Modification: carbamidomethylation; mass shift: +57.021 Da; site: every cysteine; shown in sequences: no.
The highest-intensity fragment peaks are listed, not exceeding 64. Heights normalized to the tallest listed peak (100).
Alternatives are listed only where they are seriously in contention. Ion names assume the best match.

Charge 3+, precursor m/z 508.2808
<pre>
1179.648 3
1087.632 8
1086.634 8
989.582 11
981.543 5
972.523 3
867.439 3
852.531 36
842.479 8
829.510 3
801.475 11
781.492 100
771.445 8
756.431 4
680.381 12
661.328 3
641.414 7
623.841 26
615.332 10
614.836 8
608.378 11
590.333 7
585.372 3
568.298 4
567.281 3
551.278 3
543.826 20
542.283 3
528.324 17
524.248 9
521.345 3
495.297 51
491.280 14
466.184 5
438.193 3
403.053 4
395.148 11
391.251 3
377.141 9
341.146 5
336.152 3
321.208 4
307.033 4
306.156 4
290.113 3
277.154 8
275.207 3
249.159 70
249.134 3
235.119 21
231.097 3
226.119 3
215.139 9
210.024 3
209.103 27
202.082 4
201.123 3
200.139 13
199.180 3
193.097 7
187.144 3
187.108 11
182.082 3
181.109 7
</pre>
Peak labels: y5 585.372 | y7 781.492 | y7++ 391.251 | y8 852.531 | y9 989.582 | y9++ 495.297 | y10 1086.634 | y10++ 543.826 | y11++ 623.841 | y12++ 680.381 | b2 277.154 | b5++ 336.152 | y2-H2O 215.139 | y11-H2O++ 614.836 | y11-NH3++ 615.332 | a2 249.159 | internal-HA-CO 181.109 | internal-VT 201.123 | internal-HA 209.103 | internal-PH 235.119 | internal-PHA 306.156 | internal-CPH 395.148 | internal-CPHA 466.184 | y10 13C 1087.632
Proposed sequence: YICPHAPVRPVTL [99%]
Precursor mass error: +5.2 ppm; Intensity explained: 67%; Protein's organism: Homo sapiens; Measured neutral mass: 1521.821 Da

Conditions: Sample source (organism): Homo sapiens. Sample conditions: material: cell lysate tryptic digest; method: 1D RP UHPLC-MS/MS, 600 min gradient. Fragment ions were generated by HCD.